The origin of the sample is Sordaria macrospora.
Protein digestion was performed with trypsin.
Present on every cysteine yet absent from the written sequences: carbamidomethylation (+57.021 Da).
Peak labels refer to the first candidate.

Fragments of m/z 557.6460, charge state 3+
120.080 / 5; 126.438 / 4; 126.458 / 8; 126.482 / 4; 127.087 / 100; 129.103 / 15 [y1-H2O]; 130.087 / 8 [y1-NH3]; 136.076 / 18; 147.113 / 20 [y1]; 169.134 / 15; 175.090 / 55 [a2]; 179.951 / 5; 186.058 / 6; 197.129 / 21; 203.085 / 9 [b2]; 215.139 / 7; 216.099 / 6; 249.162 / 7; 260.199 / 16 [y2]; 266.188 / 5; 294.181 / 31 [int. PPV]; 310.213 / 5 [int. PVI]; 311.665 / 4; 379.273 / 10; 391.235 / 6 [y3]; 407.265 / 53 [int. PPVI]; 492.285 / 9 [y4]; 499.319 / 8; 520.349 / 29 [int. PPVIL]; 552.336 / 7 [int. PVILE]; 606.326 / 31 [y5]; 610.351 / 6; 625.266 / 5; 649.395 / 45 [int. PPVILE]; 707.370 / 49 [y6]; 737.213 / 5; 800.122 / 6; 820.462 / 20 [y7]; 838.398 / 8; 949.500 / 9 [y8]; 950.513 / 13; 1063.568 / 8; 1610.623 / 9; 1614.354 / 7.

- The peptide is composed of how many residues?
  Length: 15 residues.

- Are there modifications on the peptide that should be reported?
  No modification to report.

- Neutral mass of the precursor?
  1669.916 Da, obtained as 3 × (m/z − 1.00728).

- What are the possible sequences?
  AMPPVILELTNTMLK (prob. 99%)

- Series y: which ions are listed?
  y1, y2, y3, y4, y5, y6, y7 and y8.

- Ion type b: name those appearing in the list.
  b2.